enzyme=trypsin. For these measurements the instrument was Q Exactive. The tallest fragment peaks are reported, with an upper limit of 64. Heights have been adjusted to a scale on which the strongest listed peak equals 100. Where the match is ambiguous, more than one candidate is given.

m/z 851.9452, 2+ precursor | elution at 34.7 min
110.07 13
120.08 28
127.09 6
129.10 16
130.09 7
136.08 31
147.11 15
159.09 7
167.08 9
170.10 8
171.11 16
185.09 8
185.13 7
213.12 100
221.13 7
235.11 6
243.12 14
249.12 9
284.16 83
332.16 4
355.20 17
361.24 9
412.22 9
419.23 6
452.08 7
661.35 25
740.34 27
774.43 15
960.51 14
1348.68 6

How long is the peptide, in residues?
Length: 16 residues.

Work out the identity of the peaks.
147.11 is y_1+; 361.24 is y_3+; 661.35 is y_6+; 774.43 is y_7+; 960.51 is y_8+; 1348.68 is y_12+; 213.12 is b_2+; 284.16 is b_3+; 355.20 is b_4+; 412.22 is b_5+; 129.10 is y_1-H2O+; 130.09 is y_1-NH3+; 185.13 is a_2+; 167.08 is internal-PS-H2O; 171.11 is internal-VA; 185.09 is internal-PS; 235.11 is internal-SF; 332.16 is internal-PSF; 120.08 is imm. F; 159.09 is imm. W

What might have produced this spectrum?
* (ac)-AVAAGPSFWLGNETLK | confident, 99%

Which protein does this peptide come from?
Xaa-Pro dipeptidase (PEPD, A0A9L0RR29), residues 2 to 17.